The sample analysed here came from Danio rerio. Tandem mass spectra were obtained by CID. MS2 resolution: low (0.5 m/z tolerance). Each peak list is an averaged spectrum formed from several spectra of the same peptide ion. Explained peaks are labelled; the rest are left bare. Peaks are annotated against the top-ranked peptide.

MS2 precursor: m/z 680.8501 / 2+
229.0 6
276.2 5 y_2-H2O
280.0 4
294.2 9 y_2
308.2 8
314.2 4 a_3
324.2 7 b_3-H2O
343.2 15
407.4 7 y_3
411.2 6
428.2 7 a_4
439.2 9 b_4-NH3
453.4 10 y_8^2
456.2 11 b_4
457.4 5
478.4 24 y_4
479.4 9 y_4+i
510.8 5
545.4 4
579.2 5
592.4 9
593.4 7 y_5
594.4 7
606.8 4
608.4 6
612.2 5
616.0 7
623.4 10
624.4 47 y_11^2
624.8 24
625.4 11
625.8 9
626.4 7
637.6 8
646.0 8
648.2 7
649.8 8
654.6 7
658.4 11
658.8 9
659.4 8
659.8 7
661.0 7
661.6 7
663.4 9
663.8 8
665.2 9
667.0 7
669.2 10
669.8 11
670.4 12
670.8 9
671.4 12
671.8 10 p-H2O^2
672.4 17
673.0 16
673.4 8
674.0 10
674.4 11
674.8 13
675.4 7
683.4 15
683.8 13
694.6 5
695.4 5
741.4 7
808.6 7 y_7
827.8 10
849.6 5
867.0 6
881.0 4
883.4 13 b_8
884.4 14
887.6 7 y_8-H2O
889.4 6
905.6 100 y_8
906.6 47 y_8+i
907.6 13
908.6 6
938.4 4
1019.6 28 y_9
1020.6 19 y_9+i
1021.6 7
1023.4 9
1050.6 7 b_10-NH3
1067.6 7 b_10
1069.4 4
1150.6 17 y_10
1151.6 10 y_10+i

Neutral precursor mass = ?
1359.686 Da, the result of (m/z minus 1.00728) times 2.

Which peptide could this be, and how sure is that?
1. LPMNPNTDALFK - firm, 99%